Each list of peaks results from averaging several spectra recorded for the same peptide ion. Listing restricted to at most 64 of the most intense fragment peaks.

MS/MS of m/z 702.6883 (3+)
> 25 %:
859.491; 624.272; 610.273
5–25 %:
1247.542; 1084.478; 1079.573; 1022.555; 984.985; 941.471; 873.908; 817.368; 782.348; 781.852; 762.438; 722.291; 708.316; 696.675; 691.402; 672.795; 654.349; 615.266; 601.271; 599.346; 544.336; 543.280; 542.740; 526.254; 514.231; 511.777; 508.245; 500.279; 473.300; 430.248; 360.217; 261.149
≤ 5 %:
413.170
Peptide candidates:
* HSTSIKDEEGYPAFALVNK	0.99
Formula: C94H144N24O31; Intensity explained: 89%; Residues the ladder does not order: T3-S4, D7-E9, N18-K19
Assigned peaks: 261.149 = y2 | 360.217 = y3 | 413.170 = b4 | 430.248 = y8^2 | 473.300 = y4 | 500.279 = internal-PAFAL | 508.245 = b5-H2O | 511.777 = y9^2 | 514.231 = b9^2 | 526.254 = b5 | 542.740 = b10^2 | 544.336 = y5 | 599.346 = internal-PAFALV | 615.266 = b11-H2O^2 | 624.272 = b11^2 | 654.349 = b6 | 672.795 = b12^2 | 691.402 = y6 | 696.675 = parent-H2O^3 | 708.316 = b13^2 | 762.438 = y7 | 781.852 = b14^2 | 782.348 = b14^2 M+1 | 817.368 = b15^2 | 859.491 = y8 | 873.908 = b16^2 | 941.471 = y17^2 | 984.985 = y18^2 | 1022.555 = y9 | 1079.573 = y10 | 1084.478 = b10 | 1247.542 = b11

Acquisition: The origin of the sample is Zea mays. Fragment ions were generated by CID.